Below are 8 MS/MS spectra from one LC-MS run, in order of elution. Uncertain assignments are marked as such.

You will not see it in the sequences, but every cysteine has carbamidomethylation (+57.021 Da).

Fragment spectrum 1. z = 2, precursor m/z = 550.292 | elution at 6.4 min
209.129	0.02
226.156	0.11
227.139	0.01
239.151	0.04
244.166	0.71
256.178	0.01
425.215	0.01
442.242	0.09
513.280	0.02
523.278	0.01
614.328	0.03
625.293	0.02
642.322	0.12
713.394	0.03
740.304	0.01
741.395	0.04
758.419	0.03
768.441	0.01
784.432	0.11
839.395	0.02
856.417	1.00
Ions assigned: y2-H2O 226.156, y2-NH3 227.139, b2-NH3 239.151, y2 244.166, b2 256.178, b4-NH3 425.215, b4 442.242, b5 513.280, a6 614.328, b6-NH3 625.293, b6 642.322, a7 713.394, b7 741.395, b8-NH3 839.395, b8 856.417
Peptide call: VRADAEVDPK [0.99]

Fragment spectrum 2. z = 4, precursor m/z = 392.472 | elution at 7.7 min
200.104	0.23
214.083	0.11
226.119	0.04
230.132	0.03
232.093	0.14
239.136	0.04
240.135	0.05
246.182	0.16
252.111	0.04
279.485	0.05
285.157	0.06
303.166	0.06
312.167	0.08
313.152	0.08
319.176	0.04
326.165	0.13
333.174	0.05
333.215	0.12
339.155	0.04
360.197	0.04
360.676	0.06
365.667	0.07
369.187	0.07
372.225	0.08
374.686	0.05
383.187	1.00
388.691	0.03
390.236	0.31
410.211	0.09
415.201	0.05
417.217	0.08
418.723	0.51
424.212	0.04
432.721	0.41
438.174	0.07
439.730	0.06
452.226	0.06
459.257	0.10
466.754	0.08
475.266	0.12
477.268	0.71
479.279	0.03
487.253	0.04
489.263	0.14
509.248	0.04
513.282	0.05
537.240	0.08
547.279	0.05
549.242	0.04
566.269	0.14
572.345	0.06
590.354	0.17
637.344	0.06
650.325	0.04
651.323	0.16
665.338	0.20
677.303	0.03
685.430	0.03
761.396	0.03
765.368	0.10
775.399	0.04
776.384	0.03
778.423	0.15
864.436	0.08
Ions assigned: b2 200.104, int(SGS-H2O) 214.083, y5-H2O(2+) 230.132, int(SGS) 232.093, y5(2+) 239.136, y2 246.182, int(HN) 252.111, b6(2+) 326.165, y3 333.215, y4-H2O 372.225, b7(2+) 383.187, y4 390.236, b8-NH3(2+) 424.212, b8(2+) 432.721, int(GEHN) 438.174, int(KGEH) 452.226, y5-H2O 459.257, y5 477.268, b9(2+) 489.263, y6-H2O 572.345, y6 590.354, b6 651.323, y7-H2O 685.430, b7 765.368, b8 864.436
Peptide call: AQKGEHNVLLSGSVK [0.99]

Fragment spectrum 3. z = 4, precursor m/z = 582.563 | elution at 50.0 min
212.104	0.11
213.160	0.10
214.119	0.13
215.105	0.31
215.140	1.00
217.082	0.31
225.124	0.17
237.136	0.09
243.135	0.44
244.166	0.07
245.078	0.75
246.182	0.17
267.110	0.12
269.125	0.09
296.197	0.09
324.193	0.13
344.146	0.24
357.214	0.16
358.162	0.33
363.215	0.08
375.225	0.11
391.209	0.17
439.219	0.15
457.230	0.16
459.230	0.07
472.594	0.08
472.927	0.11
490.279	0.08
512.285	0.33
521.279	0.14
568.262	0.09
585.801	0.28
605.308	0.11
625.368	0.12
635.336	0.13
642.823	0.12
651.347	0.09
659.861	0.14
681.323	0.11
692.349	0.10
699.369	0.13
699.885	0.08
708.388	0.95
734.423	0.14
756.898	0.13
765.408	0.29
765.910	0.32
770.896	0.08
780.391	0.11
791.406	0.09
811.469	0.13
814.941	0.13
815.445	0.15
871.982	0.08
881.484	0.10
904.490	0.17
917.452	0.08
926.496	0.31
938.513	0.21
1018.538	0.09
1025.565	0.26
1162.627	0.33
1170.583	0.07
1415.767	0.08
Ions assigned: int(NP) 212.104, int(LV) 213.160, int(VN) 214.119, int(VD) 215.105, a2 215.140, int(DE-CO) 217.082, b2-H2O 225.124, int(VH) 237.136, b2 243.135, int(DE) 245.078, y2 246.182, int(HE) 267.110, int(NPG) 269.125, b3-H2O 324.193, int(VDE) 344.146, y3-H2O 357.214, int(DEL) 358.162, y3 375.225, int(PGVH) 391.209, b4-H2O 439.219, b4 457.230, y13(3+) 472.594, y13(3+) iso1 472.927, int(PGVHV) 490.279, y4 512.285, b5-H2O 568.262, int(PGVHVD) 605.308, y5 625.368, y12-NH3(2+) 651.347, y12(2+) 659.861, y13(2+) 708.388, y14-NH3(2+) 756.898, y14(2+) 765.408, y14(2+) iso1 765.910, y7 811.469, y15(2+) 814.941, y15(2+) iso1 815.445, y8 926.496, y9 1025.565, y10 1162.627, y13 1415.767
Peptide call: ELVDELVNPGVHVDSVIHEVK [0.99]

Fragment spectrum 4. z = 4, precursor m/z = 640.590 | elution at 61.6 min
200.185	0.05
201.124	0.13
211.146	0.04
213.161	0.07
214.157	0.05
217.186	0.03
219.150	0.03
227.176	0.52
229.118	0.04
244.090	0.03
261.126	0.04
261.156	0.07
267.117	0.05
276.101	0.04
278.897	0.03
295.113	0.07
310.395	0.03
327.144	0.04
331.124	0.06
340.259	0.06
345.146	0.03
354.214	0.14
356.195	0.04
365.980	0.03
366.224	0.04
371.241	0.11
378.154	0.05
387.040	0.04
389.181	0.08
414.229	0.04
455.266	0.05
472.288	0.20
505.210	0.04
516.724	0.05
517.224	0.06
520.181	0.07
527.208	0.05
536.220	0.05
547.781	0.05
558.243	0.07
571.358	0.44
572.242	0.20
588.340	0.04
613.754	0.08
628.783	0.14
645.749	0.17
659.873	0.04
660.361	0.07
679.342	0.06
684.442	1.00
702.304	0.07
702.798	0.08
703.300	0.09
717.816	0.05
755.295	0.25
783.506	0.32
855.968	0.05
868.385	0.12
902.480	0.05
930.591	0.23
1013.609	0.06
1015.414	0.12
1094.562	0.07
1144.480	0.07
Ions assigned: int(VT) 201.124, int(LP) 211.146, int(VI) 213.161, b2 227.176, int(PY) 261.126, int(M[Oxidation]F-CO) 267.117, int(QM[Oxidation]) 276.101, int(M[Oxidation]F) 295.113, b3 340.259, y3-NH3 354.214, y3 371.241, int(PYQ) 389.181, y4-NH3 455.266, y4 472.288, int(PYQM[Oxidation]) 536.220, b11(2+) 547.781, y5 571.358, y6 684.442, y7 783.506, y8 930.591, b11 1094.562
Peptide call: LLLPMGSHGGMPYQM[Oxidation]FVIVTPVR [0.85] or something else [0.15]

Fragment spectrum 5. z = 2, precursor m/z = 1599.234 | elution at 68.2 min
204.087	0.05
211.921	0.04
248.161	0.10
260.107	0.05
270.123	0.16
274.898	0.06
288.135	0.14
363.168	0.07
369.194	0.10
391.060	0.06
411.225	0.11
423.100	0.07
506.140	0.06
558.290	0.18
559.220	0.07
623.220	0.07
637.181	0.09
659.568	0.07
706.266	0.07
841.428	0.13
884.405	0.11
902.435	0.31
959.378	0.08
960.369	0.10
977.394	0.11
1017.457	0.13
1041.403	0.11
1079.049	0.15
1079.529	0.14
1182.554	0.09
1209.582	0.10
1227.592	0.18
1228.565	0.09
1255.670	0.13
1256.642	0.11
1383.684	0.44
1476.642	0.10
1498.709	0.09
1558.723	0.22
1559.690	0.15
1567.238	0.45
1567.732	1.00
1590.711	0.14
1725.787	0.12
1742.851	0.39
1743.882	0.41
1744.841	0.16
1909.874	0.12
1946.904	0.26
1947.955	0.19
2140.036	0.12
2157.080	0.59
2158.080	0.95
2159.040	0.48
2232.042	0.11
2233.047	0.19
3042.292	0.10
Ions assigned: y2 248.161, b2-H2O 270.123, b2 288.135, int(TNF) 363.168, b3-H2O 369.194, y3 411.225, int(CM[Oxidation]D) 423.100, y4 558.290, y7-H2O 884.405, y7 902.435, b8-CH4SO 977.394, y8 1017.457, b8 1041.403, y18(2+) 1079.049, y10-H2O 1209.582, y10 1227.592, y11 1383.684, y12 1498.709, precursor-CH4SO(2+) 1567.238, precursor-CH4SO(2+) iso1 1567.732, precursor-NH3(2+) 1590.711, y14-NH3 1725.787, y14 1742.851, y16 1946.904, y18-NH3 2140.036, y18 2157.080, y18 iso1 2158.080, b19-CH4SO 2232.042, b19-CH4SO iso1 2233.047
Peptide call: WTVCM[Oxidation]DTMPLGFPFDRPIDETNFYTK [0.75] or WTVCMDTM[Oxidation]PLGFPFDRPIDETNFYTK [0.15]

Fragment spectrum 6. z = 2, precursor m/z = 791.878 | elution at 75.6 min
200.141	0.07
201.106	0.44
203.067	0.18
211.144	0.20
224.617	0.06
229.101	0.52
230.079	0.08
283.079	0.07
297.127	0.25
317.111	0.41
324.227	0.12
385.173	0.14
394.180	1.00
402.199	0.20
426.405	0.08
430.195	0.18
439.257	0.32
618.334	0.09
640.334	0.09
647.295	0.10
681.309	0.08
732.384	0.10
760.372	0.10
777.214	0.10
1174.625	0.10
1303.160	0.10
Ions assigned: int(PM-CO) 201.106, b2 203.067, int(LP) 211.144, int(PM) 229.101, int(DN) 230.079, y2 297.127, b3 317.111, int(LPL) 324.227, y3 394.180, a4 402.199, b4 430.195, int(PLID) 439.257, b6 640.334
Peptide call: SDNLPLIDTGYPMF [0.90]

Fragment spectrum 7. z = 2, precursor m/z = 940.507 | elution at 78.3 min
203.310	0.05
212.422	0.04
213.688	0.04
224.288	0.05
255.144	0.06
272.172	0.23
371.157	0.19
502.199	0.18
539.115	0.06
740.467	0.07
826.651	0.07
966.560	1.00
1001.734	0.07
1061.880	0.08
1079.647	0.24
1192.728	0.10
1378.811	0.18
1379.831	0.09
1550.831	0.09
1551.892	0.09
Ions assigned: y2-NH3 255.144, y2 272.172, int(PTGD) 371.157, b5 502.199, y6 740.467, y8 966.560, y9 1079.647, y10 1192.728, y11 1378.811
Peptide call: MPTGDWLIPEILLEPR [0.90]

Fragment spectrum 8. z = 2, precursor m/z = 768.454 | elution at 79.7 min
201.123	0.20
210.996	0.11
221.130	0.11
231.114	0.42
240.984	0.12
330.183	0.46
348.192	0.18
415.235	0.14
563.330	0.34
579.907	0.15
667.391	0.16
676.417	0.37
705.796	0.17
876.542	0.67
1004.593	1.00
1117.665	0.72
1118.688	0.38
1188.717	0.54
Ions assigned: int(TV) 201.123, a2 221.130, b2-H2O 231.114, b3-H2O 330.183, b3 348.192, y4 563.330, y5 676.417, y7 876.542, y8 1004.593, y9 1117.665, y10 1188.717
Peptide call: FTVALQSLIQFLR [0.99]

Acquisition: Organism of origin: Galleria mellonella. Recorded for this sample: material: saliva; time: larva; medium: beeswax. Digested with trypsin. Measurements were performed with Q Exactive HF as the instrument.